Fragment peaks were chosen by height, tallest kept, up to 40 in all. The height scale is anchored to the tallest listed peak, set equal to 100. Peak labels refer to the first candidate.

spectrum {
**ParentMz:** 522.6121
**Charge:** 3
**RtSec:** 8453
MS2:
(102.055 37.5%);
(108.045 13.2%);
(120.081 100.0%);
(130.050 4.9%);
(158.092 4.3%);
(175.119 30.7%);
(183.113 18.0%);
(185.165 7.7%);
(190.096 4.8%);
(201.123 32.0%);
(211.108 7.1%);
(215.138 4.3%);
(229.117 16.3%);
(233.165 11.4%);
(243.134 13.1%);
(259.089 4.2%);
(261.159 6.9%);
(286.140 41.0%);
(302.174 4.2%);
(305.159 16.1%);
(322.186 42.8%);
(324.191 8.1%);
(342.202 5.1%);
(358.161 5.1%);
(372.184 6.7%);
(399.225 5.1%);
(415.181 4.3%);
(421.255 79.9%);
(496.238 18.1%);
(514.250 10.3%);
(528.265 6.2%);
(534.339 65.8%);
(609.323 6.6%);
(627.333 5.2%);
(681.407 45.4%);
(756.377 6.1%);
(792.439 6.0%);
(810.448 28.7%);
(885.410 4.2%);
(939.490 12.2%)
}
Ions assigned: 102.055 [a1]; 120.081 [immonium F]; 158.092 [y1-NH3]; 175.119 [y1]; 201.123 [a2]; 211.108 [b2-H2O]; 215.138 [internal LE-CO]; 229.117 [b2]; 233.165 [internal FL-CO]; 243.134 [internal LE]; 261.159 [internal FL]; 286.140 [internal LGD]; 305.159 [y2-NH3]; 322.186 [y2]; 324.191 [b3-H2O]; 342.202 [b3]; 358.161 [internal DLE]; 399.225 [b4]; 415.181 [internal GDLE]; 421.255 [y3]; 496.238 [b5-H2O]; 514.250 [b5]; 534.339 [y4]; 609.323 [b6-H2O]; 627.333 [b6]; 681.407 [y5]; 756.377 [b7]; 792.439 [y6-H2O]; 810.448 [y6]; 885.410 [b8]; 939.490 [y7]
Peptide: EVLGDLEEFLVFR [secure]
Modified residues: none
Molecular formula: C73H112N16O22
Monoisotopic mass: 1564.8137 Da
Precursor error: +0.5 ppm
Intensity explained: 91%
From protein: Phospholipid-transporting ATPase ABCA3 (Abca3, Q8R420)
Protein positions: 999-1011
Protein's organism: Mus musculus
Order not shown by the fragments: E1-V2

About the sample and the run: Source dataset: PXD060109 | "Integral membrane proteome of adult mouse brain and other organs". Source organism: Mus musculus. The sample: genotype: wild type; material: lung; extract: integral membrane fraction (carbonate-extracted); time: adult. Proteolytic enzyme: trypsin.